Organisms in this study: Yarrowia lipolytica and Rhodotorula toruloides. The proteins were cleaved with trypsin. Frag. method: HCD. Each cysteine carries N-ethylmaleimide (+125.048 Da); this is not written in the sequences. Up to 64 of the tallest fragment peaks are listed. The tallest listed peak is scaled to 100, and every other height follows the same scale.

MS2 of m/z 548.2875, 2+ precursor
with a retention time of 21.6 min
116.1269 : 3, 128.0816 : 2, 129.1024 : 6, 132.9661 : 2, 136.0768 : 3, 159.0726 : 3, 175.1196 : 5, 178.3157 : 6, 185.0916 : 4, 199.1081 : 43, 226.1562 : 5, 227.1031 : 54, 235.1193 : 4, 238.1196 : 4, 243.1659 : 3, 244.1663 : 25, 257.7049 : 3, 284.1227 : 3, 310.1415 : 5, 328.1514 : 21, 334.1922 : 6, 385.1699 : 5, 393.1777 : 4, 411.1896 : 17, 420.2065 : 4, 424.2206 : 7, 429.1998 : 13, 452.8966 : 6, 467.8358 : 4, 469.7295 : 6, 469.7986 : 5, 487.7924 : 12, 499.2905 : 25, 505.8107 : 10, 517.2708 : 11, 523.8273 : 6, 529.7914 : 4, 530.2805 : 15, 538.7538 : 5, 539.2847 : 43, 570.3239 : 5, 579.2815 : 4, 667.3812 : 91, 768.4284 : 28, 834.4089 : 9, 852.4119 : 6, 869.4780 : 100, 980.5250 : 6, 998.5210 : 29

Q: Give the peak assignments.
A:
* 244.1663 = y2
* 499.2905 = y5
* 570.3239 = y6
* 667.3812 = y7
* 334.1922 = y7(2+)
* 768.4284 = y8
* 869.4780 = y9
* 998.5210 = y10
* 227.1031 = b2
* 328.1514 = b3
* 429.1998 = b4
* 852.4119 = b9
* 129.1024 = y1-18
* 226.1562 = y2-18
* 310.1415 = b3-18
* 411.1896 = b4-18
* 579.2815 = b6-18
* 834.4089 = b9-18
* 199.1081 = a2
* 539.2847 = p-18(2+)
* 185.0916 = PS internal
* 424.2206 = PAPSA internal

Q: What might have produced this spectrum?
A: PETTPAPSAPK (99%)